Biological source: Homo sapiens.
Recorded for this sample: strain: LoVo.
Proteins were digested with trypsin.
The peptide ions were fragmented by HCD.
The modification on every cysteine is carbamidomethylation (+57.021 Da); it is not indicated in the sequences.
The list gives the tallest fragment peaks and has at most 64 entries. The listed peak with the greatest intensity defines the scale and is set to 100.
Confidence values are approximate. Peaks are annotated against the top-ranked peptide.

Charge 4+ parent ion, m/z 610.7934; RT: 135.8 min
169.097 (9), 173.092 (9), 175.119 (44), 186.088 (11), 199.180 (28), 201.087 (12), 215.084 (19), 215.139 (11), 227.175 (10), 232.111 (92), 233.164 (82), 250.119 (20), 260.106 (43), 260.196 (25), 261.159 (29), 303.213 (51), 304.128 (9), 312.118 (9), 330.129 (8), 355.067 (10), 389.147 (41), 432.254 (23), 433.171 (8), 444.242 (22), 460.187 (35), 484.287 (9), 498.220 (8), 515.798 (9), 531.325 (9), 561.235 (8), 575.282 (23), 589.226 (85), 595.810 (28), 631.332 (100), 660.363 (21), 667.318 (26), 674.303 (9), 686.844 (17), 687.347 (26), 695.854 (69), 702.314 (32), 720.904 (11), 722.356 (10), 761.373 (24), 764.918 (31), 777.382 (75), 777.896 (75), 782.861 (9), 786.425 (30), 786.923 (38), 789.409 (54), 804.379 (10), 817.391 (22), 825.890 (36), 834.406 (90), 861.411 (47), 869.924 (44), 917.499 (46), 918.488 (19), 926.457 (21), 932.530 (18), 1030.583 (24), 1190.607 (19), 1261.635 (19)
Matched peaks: 175.119: y1 +R | 303.213: y2 +K | 432.254: y3 +E | 531.325: y4 +V | 660.363: y5 +E | 789.409: y6 +E | 917.499: y7 +K | 1030.583: y8 +L | 515.798: y8++ | 1190.607: y9 +C | 595.810: y9++ | 1261.635: y10 +A | 631.332: y10++ | 695.854: y11++ +E | 777.382: y12++ +Y | 834.406: y13++ +N | 869.924: y14++ +A | 926.457: y15++ +I | 260.106: b2 +CV | 389.147: b3 +E | 460.187: b4 +A | 589.226: b5 +E | 702.314: b6 +I | 686.844: y11-H2O++ | 687.347: y11-NH3++ | 825.890: y13-NH3++ | 861.411: y14-NH3++ | 232.111: a2 | 561.235: a5 | 173.092: int. EA-CO | 186.088: int. AN | 201.087: int. EA | 312.118: int. EAE-H2O | 330.129: int. EAE
Peptide matches: {"CVEAEIANYEACLKEEVEKR": "firm, 99%"}
Calculated mass: 2439.1410 Da | Taxon: Homo sapiens | Order not shown by the fragments: C1-V2